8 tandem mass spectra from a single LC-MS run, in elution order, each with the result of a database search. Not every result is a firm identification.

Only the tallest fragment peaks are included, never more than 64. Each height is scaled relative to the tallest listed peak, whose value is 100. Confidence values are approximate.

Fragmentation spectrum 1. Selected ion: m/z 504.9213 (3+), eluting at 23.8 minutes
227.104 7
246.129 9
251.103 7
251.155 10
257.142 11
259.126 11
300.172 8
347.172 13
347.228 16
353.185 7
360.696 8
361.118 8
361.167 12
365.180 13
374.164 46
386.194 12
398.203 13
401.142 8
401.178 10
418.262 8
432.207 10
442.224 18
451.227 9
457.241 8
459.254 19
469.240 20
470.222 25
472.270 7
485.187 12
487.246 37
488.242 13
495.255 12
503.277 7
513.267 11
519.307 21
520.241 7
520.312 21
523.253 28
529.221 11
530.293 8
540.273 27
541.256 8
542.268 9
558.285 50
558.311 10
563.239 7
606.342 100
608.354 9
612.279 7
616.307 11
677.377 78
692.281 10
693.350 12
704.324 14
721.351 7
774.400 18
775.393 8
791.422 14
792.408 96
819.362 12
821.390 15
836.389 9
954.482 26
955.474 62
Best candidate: TSANIAYN[Deamidated]ASTATVK (95%)
Modifications: deamidation on N8
Order taken from the database: T1-S2, A3-N4, T13-K15
Peak identities:
227.104 7 none
246.129 9 none
251.103 7 none
251.155 10 y5-H2O++
257.142 11 none
259.126 11 none
300.172 8 none
347.172 13 none
347.228 16 y3
353.185 7 none
360.696 8 none
361.118 8 none
361.167 12 STAT internal
365.180 13 none
374.164 46 b4
386.194 12 none
398.203 13 none
401.142 8 none
401.178 10 none
418.262 8 y4
432.207 10 none
442.224 18 y13+++
451.227 9 none
457.241 8 none
459.254 19 a5
469.240 20 b5-H2O
470.222 25 b5-NH3
472.270 7 none
485.187 12 none
487.246 37 b5
488.242 13 none
495.255 12 none
503.277 7 none
513.267 11 none
519.307 21 y5
520.241 7 none
520.312 21 none
523.253 28 none
529.221 11 none
530.293 8 a6
540.273 27 b6-H2O
541.256 8 b6-NH3
542.268 9 none
558.285 50 b6
558.311 10 none
563.239 7 none
606.342 100 y6
608.354 9 none
612.279 7 none
616.307 11 none
677.377 78 y7
692.281 10 none
693.350 12 a7
704.324 14 b7-NH3
721.351 7 b7
774.400 18 y8-H2O
775.393 8 y8-NH3
791.422 14 none
792.408 96 y8
819.362 12 b8-NH3
821.390 15 none
836.389 9 b8
954.482 26 none
955.474 62 y9

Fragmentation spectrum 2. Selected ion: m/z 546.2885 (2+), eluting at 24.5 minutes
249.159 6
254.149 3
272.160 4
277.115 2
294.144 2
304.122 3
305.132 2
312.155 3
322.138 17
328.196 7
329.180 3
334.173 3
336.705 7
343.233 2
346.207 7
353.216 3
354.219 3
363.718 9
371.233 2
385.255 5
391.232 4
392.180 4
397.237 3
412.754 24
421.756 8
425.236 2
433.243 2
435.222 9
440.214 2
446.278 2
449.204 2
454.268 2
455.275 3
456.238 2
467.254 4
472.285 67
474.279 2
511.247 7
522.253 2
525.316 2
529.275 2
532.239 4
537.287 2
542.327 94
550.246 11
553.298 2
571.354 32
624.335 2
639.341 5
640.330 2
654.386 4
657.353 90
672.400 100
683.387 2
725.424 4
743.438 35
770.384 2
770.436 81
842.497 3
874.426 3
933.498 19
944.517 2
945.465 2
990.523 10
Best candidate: TGYLDPVQAK (99%)
Modifications: none
Order taken from the database: P6-V7
Peak identities:
249.159 6 none
254.149 3 none
272.160 4 none
277.115 2 none
294.144 2 a3
304.122 3 none
305.132 2 none
312.155 3 DPV internal
322.138 17 b3
328.196 7 y3-H2O
329.180 3 y6++
334.173 3 GYL internal
336.705 7 none
343.233 2 none
346.207 7 y3
353.216 3 none
354.219 3 none
363.718 9 none
371.233 2 none
385.255 5 none
391.232 4 none
392.180 4 YLD internal
397.237 3 none
412.754 24 none
421.756 8 none
425.236 2 LDPV internal
433.243 2 none
435.222 9 b4
440.214 2 DPVQ internal
446.278 2 none
449.204 2 GYLD internal
454.268 2 none
455.275 3 none
456.238 2 none
467.254 4 y8++
472.285 67 none
474.279 2 none
511.247 7 none
522.253 2 a5
525.316 2 none
529.275 2 none
532.239 4 b5-H2O
537.287 2 parent-H2O++
542.327 94 y5
550.246 11 b5
553.298 2 none
571.354 32 none
624.335 2 none
639.341 5 y6-H2O
640.330 2 y6-NH3
654.386 4 none
657.353 90 y6
672.400 100 none
683.387 2 none
725.424 4 none
743.438 35 none
770.384 2 none
770.436 81 y7
842.497 3 none
874.426 3 b8
933.498 19 y8
944.517 2 none
945.465 2 b9
990.523 10 y9

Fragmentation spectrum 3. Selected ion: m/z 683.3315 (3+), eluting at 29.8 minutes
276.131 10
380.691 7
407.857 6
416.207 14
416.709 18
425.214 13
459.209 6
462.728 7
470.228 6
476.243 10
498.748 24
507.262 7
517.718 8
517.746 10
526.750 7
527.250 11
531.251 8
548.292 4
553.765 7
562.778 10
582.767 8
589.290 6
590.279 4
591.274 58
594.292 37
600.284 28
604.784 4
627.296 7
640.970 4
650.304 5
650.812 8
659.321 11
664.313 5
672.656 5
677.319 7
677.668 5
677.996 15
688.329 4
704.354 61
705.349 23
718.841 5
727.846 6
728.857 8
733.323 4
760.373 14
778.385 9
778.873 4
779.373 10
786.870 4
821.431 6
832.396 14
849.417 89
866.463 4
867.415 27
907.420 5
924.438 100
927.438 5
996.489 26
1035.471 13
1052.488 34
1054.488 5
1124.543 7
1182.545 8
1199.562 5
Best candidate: LHGTNAPSAFQGYLDQSNK (99%)
Modifications: none
Order taken from the database: L1-A6, P7-S8, Q16-K19
Peak identities:
276.131 10 FQ internal
380.691 7 b8-H2O++
407.857 6 none
416.207 14 b9-H2O++
416.709 18 none
425.214 13 b9++
459.209 6 none
462.728 7 y8++
470.228 6 none
476.243 10 y4
498.748 24 b10++
507.262 7 none
517.718 8 none
517.746 10 y9-H2O++
526.750 7 y9++
527.250 11 none
531.251 8 PSAFQ internal
548.292 4 none
553.765 7 b11-H2O++
562.778 10 b11++
582.767 8 b12-NH3++
589.290 6 none
590.279 4 none
591.274 58 y5
594.292 37 b6
600.284 28 y10++
604.784 4 none
627.296 7 y11-NH3++
640.970 4 none
650.304 5 none
650.812 8 none
659.321 11 none
664.313 5 b13-NH3++
672.656 5 none
677.319 7 parent-H2O+++
677.668 5 none
677.996 15 none
688.329 4 none
704.354 61 y6
705.349 23 none
718.841 5 y13-H2O++
727.846 6 y13++
728.857 8 none
733.323 4 none
760.373 14 b8-H2O
778.385 9 b8
778.873 4 none
779.373 10 none
786.870 4 b15++
821.431 6 none
832.396 14 b9-NH3
849.417 89 b9
866.463 4 none
867.415 27 y7
907.420 5 y8-NH3
924.438 100 y8
927.438 5 none
996.489 26 b10
1035.471 13 y9-NH3
1052.488 34 y9
1054.488 5 none
1124.543 7 b11
1182.545 8 y10-NH3
1199.562 5 y10

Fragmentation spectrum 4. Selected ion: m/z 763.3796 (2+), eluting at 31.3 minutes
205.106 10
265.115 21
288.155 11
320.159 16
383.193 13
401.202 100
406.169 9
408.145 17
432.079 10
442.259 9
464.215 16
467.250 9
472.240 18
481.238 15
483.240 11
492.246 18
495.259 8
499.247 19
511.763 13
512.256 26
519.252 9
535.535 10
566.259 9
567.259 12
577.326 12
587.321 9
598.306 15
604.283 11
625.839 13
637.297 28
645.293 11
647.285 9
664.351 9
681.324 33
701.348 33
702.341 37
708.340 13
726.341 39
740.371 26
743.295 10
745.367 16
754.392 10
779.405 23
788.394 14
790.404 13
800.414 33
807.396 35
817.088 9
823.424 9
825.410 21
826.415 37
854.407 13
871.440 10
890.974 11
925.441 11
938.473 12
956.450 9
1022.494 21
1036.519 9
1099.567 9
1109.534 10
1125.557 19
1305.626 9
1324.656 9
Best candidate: GYVYTAAVGTAAPTPS (90%)
Modifications: none
Order taken from the database: G1-V3, Y4-A6, G9-A11, P13-S16
Peak identities:
205.106 10 none
265.115 21 none
288.155 11 none
320.159 16 b3
383.193 13 y4-H2O
401.202 100 y4
406.169 9 none
408.145 17 none
432.079 10 none
442.259 9 none
464.215 16 none
467.250 9 none
472.240 18 y5
481.238 15 none
483.240 11 none
492.246 18 none
495.259 8 none
499.247 19 none
511.763 13 none
512.256 26 none
519.252 9 none
535.535 10 none
566.259 9 b5-H2O
567.259 12 none
577.326 12 none
587.321 9 none
598.306 15 none
604.283 11 none
625.839 13 none
637.297 28 b6-H2O
645.293 11 none
647.285 9 none
664.351 9 none
681.324 33 none
701.348 33 y8
702.341 37 none
708.340 13 b7-H2O
726.341 39 b7
740.371 26 none
743.295 10 none
745.367 16 none
754.392 10 none
779.405 23 none
788.394 14 none
790.404 13 none
800.414 33 y9
807.396 35 b8-H2O
817.088 9 none
823.424 9 none
825.410 21 b8
826.415 37 none
854.407 13 none
871.440 10 y10
890.974 11 none
925.441 11 none
938.473 12 none
956.450 9 none
1022.494 21 none
1036.519 9 b11-H2O
1099.567 9 none
1109.534 10 none
1125.557 19 b12
1305.626 9 b14-H2O
1324.656 9 none

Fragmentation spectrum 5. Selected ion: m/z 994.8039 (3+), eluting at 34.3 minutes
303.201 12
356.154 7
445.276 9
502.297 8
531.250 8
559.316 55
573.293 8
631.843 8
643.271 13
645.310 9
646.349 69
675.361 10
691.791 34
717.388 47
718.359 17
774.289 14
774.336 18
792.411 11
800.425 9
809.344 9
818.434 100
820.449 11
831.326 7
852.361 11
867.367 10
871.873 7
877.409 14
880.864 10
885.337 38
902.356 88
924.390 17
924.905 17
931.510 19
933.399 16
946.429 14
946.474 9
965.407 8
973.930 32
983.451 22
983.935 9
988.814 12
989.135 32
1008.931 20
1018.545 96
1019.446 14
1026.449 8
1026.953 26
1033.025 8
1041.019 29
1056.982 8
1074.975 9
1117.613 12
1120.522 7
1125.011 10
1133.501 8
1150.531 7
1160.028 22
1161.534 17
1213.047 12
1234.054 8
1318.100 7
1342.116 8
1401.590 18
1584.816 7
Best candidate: AAGSSNGNN[Deamidated]GAPGGSTVFSSGSVSLTASGGAAGVK (45%); or AAGSSN[Deamidated]GNNGAPGGSTVFSSGSVSLTASGGAAGVK (40%); or AAGSSNGN[Deamidated]NGAPGGSTVFSSGSVSLTASGGAAGVK (5%)
Peak identities, assuming the first:
303.201 12 y3
356.154 7 b5-H2O
445.276 9 y5
502.297 8 y6
531.250 8 none
559.316 55 y7
573.293 8 none
631.843 8 none
643.271 13 none
645.310 9 none
646.349 69 y8
675.361 10 none
691.791 34 none
717.388 47 y9
718.359 17 y17++
774.289 14 b9
774.336 18 none
792.411 11 none
800.425 9 y10-H2O
809.344 9 none
818.434 100 y10
820.449 11 none
831.326 7 b10
852.361 11 none
867.367 10 none
871.873 7 none
877.409 14 none
880.864 10 none
885.337 38 b11-NH3
902.356 88 b11
924.390 17 none
924.905 17 none
931.510 19 y11
933.399 16 none
946.429 14 none
946.474 9 none
965.407 8 none
973.930 32 none
983.451 22 none
983.935 9 none
988.814 12 none
989.135 32 parent-NH3+++
1008.931 20 none
1018.545 96 y12
1019.446 14 none
1026.449 8 none
1026.953 26 none
1033.025 8 none
1041.019 29 y24++
1056.982 8 none
1074.975 9 none
1117.613 12 y13
1120.522 7 none
1125.011 10 none
1133.501 8 none
1150.531 7 none
1160.028 22 none
1161.534 17 none
1213.047 12 none
1234.054 8 none
1318.100 7 none
1342.116 8 none
1401.590 18 none
1584.816 7 none

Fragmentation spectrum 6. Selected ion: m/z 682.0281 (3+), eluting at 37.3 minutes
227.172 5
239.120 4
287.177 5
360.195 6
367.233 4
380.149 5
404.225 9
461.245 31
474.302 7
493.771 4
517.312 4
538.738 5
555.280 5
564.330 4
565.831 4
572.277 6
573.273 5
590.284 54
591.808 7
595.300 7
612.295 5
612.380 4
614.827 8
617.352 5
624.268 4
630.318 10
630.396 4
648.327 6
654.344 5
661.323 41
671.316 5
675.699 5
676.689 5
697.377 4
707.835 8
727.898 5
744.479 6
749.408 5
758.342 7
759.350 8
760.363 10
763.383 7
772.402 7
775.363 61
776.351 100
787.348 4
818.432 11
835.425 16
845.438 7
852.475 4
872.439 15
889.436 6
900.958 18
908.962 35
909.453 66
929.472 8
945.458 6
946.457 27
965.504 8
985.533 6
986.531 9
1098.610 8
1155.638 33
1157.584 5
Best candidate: LIFGAKPEELGIN[Deamidated]AETGQR (95%)
Modifications: deamidation on N13
Order taken from the database: F3-K6, P7-E9, G17-R19
Peak identities:
227.172 5 b2
239.120 4 none
287.177 5 none
360.195 6 y3
367.233 4 none
380.149 5 none
404.225 9 none
461.245 31 y4
474.302 7 none
493.771 4 none
517.312 4 none
538.738 5 none
555.280 5 none
564.330 4 none
565.831 4 none
572.277 6 y5-H2O
573.273 5 none
590.284 54 y5
591.808 7 none
595.300 7 none
612.295 5 none
612.380 4 b6-H2O
614.827 8 none
617.352 5 none
624.268 4 none
630.318 10 none
630.396 4 b6
648.327 6 none
654.344 5 none
661.323 41 y6
671.316 5 none
675.699 5 none
676.689 5 none
697.377 4 none
707.835 8 y13++
727.898 5 b14++
744.479 6 none
749.408 5 none
758.342 7 y7-H2O
759.350 8 none
760.363 10 none
763.383 7 y14-NH3++
772.402 7 none
775.363 61 none
776.351 100 y7
787.348 4 none
818.432 11 none
835.425 16 none
845.438 7 none
852.475 4 none
872.439 15 none
889.436 6 y8
900.958 18 none
908.962 35 none
909.453 66 y17++
929.472 8 none
945.458 6 none
946.457 27 y9
965.504 8 none
985.533 6 b9
986.531 9 none
1098.610 8 b10
1155.638 33 b11
1157.584 5 none

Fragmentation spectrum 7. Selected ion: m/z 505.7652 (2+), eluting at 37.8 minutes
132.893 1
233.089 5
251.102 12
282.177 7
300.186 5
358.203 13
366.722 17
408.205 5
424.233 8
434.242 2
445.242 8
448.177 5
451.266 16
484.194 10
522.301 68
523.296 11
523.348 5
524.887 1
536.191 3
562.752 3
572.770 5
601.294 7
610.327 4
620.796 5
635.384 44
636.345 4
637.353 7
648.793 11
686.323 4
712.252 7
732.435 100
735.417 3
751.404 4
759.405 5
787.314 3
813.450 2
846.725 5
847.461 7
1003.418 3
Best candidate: YDPLAYIR (99%)
Modifications: none
Order taken from the database: Y6-R8
Peak identities:
132.893 1 none
233.089 5 none
251.102 12 a2
282.177 7 PLA internal
300.186 5 none
358.203 13 none
366.722 17 y6++
408.205 5 none
424.233 8 y7++
434.242 2 y3-NH3
445.242 8 PLAY internal
448.177 5 none
451.266 16 y3
484.194 10 none
522.301 68 y4
523.296 11 none
523.348 5 none
524.887 1 none
536.191 3 none
562.752 3 none
572.770 5 none
601.294 7 none
610.327 4 none
620.796 5 none
635.384 44 y5
636.345 4 none
637.353 7 none
648.793 11 none
686.323 4 none
712.252 7 none
732.435 100 y6
735.417 3 none
751.404 4 none
759.405 5 none
787.314 3 none
813.450 2 none
846.725 5 none
847.461 7 y7
1003.418 3 none

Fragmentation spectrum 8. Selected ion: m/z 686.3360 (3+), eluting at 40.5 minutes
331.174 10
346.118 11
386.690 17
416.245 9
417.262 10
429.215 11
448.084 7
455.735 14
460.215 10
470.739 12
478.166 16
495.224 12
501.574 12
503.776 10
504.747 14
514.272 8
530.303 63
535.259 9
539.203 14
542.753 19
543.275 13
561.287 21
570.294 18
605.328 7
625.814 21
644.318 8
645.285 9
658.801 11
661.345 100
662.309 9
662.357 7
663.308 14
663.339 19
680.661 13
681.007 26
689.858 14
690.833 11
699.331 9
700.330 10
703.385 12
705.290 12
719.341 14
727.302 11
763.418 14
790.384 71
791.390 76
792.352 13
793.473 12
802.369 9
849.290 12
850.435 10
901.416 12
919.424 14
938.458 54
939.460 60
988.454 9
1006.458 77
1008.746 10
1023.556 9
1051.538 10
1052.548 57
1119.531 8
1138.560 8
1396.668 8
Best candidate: KALYEGEFLSEEMNQLR (99%)
Modifications: none
Order taken from the database: K1-E5, N14-R17
Peak identities:
331.174 10 y5++
346.118 11 none
386.690 17 y6-H2O++
416.245 9 none
417.262 10 none
429.215 11 none
448.084 7 none
455.735 14 none
460.215 10 y7++
470.739 12 none
478.166 16 none
495.224 12 y8-NH3++
501.574 12 none
503.776 10 none
504.747 14 none
514.272 8 none
530.303 63 y4
535.259 9 none
539.203 14 none
542.753 19 none
543.275 13 none
561.287 21 b10-NH3++
570.294 18 none
605.328 7 b5
625.814 21 none
644.318 8 y5-NH3
645.285 9 none
658.801 11 none
661.345 100 y5
662.309 9 none
662.357 7 b6
663.308 14 none
663.339 19 none
680.661 13 parent-NH3+++
681.007 26 none
689.858 14 none
690.833 11 none
699.331 9 none
700.330 10 none
703.385 12 none
705.290 12 none
719.341 14 none
727.302 11 none
763.418 14 none
790.384 71 y6
791.390 76 b7
792.352 13 none
793.473 12 none
802.369 9 none
849.290 12 none
850.435 10 none
901.416 12 y7-H2O
919.424 14 y7
938.458 54 b8
939.460 60 b8 13C
988.454 9 y8-H2O
1006.458 77 y8
1008.746 10 none
1023.556 9 none
1051.538 10 b9
1052.548 57 none
1119.531 8 y9
1138.560 8 b10
1396.668 8 b12

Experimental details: Sample: Mycobacterium phage Bxb1. Pelleted phage particles lysed in 5% SDS/TEAB, S-trap trypsin digestion, desalting; nanoElute 2 with Aurora C18 column, 60 min gradient, timsTOF Pro 2 DDA-PASEF. Experimental condition: material: purified phage particles; extract: SDS lysate, S-trap tryptic digest. The protein sample was treated with trypsin for digestion. The peptides were measured on timsTOF Pro 2.